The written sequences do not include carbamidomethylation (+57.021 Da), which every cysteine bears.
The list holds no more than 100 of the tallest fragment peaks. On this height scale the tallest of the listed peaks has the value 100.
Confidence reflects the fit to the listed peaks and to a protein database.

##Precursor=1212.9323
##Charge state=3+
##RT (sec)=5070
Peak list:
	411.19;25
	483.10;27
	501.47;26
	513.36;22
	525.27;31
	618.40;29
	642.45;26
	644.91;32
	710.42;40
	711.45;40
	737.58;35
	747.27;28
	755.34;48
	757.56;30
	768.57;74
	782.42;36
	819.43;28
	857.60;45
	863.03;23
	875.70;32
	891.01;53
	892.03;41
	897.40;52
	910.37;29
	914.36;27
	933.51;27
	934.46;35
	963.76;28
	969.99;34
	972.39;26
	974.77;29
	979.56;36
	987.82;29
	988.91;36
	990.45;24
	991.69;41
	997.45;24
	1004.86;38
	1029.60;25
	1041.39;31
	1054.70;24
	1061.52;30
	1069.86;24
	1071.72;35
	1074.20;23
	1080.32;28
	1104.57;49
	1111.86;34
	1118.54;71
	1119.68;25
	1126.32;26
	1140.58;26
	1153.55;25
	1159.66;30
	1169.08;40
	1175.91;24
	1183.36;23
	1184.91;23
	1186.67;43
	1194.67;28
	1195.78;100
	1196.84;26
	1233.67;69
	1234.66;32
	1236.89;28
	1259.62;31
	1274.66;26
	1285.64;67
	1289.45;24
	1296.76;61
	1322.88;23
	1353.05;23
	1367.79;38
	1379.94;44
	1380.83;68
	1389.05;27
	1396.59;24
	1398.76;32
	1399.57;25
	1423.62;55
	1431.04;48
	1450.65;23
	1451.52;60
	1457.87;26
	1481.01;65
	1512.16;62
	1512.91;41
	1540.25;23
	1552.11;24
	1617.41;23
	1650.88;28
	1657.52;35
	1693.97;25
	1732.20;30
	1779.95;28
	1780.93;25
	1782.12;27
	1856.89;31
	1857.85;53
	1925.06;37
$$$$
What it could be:
1) SVLHATAGSMVEIALAQTPFYAEMGGQDSDTGIIR	90%
Mods: none
Formula: C157H250N42O53S2
Precursor error: +4.1 ppm
Bonds covered: 11 of 34
Assigned peaks: y11 (1118.54), b15 (1481.01), b13 (1296.76), b18 2+ (891.01), b14 (1367.79), y18 2+ (979.56), b8 (737.58), y17 (1856.89), y10 (1061.52), b34 2+ (1732.20), b23 2+ (1194.67), y11 iso1 (1119.68), b11 (1054.70), y27 2+ (1450.65)

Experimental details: The biological source of the sample is Cutibacterium granulosum DSM 20700. Digestion protease: trypsin. Which instrument and fragmentation? Orbitrap Fusion Lumos and CID. The fragment scans are low resolution (about ±0.5 m/z).